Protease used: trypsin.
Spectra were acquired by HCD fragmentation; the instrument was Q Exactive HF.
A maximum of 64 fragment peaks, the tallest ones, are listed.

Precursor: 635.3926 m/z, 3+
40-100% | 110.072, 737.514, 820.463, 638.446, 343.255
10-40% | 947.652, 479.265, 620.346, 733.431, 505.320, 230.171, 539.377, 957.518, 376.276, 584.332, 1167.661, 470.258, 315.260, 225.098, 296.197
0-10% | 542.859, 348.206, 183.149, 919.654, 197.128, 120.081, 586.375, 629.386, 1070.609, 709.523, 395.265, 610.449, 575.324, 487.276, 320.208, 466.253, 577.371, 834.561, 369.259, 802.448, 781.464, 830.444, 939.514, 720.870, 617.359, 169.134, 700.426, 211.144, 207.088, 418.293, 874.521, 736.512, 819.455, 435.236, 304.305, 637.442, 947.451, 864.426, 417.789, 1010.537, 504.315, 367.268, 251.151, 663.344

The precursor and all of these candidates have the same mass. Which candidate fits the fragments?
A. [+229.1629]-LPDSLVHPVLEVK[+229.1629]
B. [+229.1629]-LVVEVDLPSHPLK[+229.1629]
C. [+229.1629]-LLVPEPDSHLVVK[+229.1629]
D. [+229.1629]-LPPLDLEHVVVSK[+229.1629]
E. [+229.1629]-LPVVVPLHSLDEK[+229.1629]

Answer: E ([+229.1629]-LPVVVPLHSLDEK[+229.1629]). Matched b and y ions stand at 3 for A, 3 for B, 3 for C, 3 for D and 20 for E.

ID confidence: 99%
Ion assignments: 110.07 is immonium H; 169.13 is internal-PV-CO; 183.15 is internal-PL-CO; 197.13 is internal-PV; 207.09 is internal-HS-H2O; 211.14 is internal-PL; 225.10 is internal-HS; 230.17 is cleaved tag; 251.15 is internal-LH; 296.20 is internal-PVV; 315.26 is a1; 343.26 is b1; 348.21 is internal-PLH; 376.28 is y1; 395.27 is internal-PVVV; 435.24 is internal-PLHS; 470.26 is y6-H2O++; 479.27 is y6++; 505.32 is y2; 539.38 is b3; 542.86 is b8++; 575.32 is y8-H2O++; 577.37 is b9-H2O++; 584.33 is y8++; 586.38 is b9++; 610.45 is a4; 620.35 is y3; 629.39 is parent-H2O+++; 638.45 is b4; 663.34 is internal-PLHSLD; 700.43 is b11++; 709.52 is a5; 733.43 is y4; 737.51 is b5; 781.46 is y12++; 802.45 is y5-H2O; 820.46 is y5; 834.56 is b6; 919.65 is a7; 939.51 is y6-H2O; 947.65 is b7; 957.52 is y6; 1070.61 is y7; 1167.66 is y8